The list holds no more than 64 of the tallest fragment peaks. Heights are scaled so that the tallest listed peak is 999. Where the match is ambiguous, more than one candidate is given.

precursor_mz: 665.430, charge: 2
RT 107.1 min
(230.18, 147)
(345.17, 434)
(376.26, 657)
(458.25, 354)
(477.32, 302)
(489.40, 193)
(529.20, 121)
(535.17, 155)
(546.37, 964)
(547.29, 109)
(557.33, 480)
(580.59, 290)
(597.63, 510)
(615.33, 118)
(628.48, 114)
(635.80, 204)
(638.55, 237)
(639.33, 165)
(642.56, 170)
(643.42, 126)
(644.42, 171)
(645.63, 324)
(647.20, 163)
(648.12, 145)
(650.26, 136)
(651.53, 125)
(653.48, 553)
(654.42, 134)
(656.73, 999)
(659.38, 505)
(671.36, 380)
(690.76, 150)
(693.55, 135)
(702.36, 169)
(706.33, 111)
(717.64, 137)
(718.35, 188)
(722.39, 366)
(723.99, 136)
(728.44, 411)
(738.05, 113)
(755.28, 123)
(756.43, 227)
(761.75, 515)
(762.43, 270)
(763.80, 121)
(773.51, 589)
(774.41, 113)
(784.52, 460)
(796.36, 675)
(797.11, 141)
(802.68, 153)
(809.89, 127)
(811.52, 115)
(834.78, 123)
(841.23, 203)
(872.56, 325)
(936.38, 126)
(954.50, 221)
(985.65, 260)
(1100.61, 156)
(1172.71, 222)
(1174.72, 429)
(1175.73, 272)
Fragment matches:
  345.17 b1
  376.26 y1
  458.25 b2
  489.40 y2
  546.37 y3
  547.29 y3 isotope
  557.33 b3
  656.73 precursor-H2O++
  659.38 y4
  671.36 b4
  756.43 y5-NH3 or a5
  773.51 y5
  774.41 y5 isotope
  784.52 b5
  872.56 y6
  954.50 b7
  985.65 y7
Match: [TMT6plex]-DLVNIGLK[TMT6plex], very high
Mods: a TMT 6/10/11-plex tag on the N-terminus and a TMT 6/10/11-plex tag on K8 | Chemical formula: C55[13C]8H110N12[15N]2O16 | Intensity explained: 42% | Bonds covered: 7 of 7 | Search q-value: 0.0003

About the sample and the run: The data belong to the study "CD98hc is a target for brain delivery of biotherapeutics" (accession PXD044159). Sample from Homo sapiens. Protein digestion was performed with trypsin. Spectra were recorded on Orbitrap Fusion using CID fragmentation. The fragment scans are low resolution (about ±0.5 m/z).